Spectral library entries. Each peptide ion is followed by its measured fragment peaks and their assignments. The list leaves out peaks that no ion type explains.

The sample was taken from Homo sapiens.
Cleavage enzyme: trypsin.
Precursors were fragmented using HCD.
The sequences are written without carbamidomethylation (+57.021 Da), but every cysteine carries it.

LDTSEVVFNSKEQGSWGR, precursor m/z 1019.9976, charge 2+
175.119 (28) [y1] 189.086 (8) [internal TS] 199.143 (6) [internal VV] 217.082 (22) [internal DT] 229.118 (32) [b2] 232.141 (8) [y2]
300.121 (10) [internal TSE-H2O] 316.150 (12) [internal SEV] 318.130 (12) [internal TSE] 330.166 (25) [b3] 399.189 (26) [b4-H2O] 417.198 (20) [b4]
418.217 (8) [y3] 433.156 (8) [internal DTSE] 528.232 (10) [b5-H2O] 546.242 (29) [b5] 562.275 (32) [y5] 627.296 (9) [b6-H2O]
645.313 (28) [b6] 673.310 (6) [y6-NH3] 690.329 (37) [y6] 819.375 (34) [y7] 905.934 (6) [y16++] 947.481 (7) [y8]
1034.499 (34) [y9] 1131.528 (20) [y10-NH3] 1148.545 (44) [y10] 1278.591 (12) [y11-NH3] 1295.608 (100) [y11] 1377.649 (6) [y12-NH3]
1378.646 (9) [y12-NH3 iso1] 1394.688 (71) [y12] 1493.741 (22) [y13] 1494.753 (27) [y13 iso1]
Estimated confidence: 99%

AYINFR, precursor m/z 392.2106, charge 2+
120.081 (4) [F immonium] 136.076 (63) [Y immonium] 158.092 (3) [y1-NH3] 175.119 (10) [y1] 207.113 (53) [a2] 228.134 (4) [internal IN]
234.124 (2) [internal NF-CO] 235.108 (11) [b2] 262.118 (1) [internal NF] 305.161 (8) [y2-NH3] 322.187 (6) [y2] 419.204 (7) [y3-NH3]
436.230 (37) [y3] 532.286 (2) [y4-NH3] 549.314 (100) [y4] 712.377 (14) [y5]
Estimated confidence: 99%

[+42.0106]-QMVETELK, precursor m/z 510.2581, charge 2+
102.054 (4) [E immonium] 104.053 (3) [M immonium] 129.102 (19) [y1-H2O] 130.086 (8) [y1-NH3] 143.081 (16) [a1] 147.113 (26) [y1]
201.123 (4) [internal VE-CO] 229.118 (4) [internal VE] 260.196 (29) [y2] 274.122 (13) [a2] 284.106 (5) [b2-H2O] 285.090 (17) [b2-NH3]
302.117 (9) [b2] 330.164 (3) [internal VET] 342.127 (6) [internal ETE-H2O] 360.139 (7) [internal ETE] 371.226 (4) [y3-H2O] 373.189 (2) [a3]
384.158 (4) [b3-NH3] 389.240 (6) [y3] 401.187 (3) [b3] 459.205 (6) [internal VETE] 490.287 (32) [y4] 501.251 (42) [prec-H2O++]
530.230 (2) [b4] 601.319 (17) [y5-H2O] 619.329 (68) [y5] 700.389 (6) [y6-H2O] 718.397 (100) [y6] 742.309 (9) [b6-H2O]
849.434 (14) [y7]
Estimated confidence: 99%

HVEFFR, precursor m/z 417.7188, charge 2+
110.072 (100) [H immonium] 120.082 (36) [F immonium] 158.093 (7) [y1-NH3] 175.120 (26) [y1] 201.125 (4) [internal VE-CO] 209.141 (69) [a2]
229.119 (5) [internal VE] 237.136 (34) [b2] 305.162 (12) [y2-NH3] 322.188 (5) [y2] 348.168 (5) [b3-H2O] 376.188 (4) [internal VEF]
452.233 (5) [y3-NH3] 469.257 (17) [y3] 513.247 (5) [b4] 580.294 (8) [y4-H2O] 598.301 (89) [y4] 697.370 (84) [y5]
Estimated confidence: 99%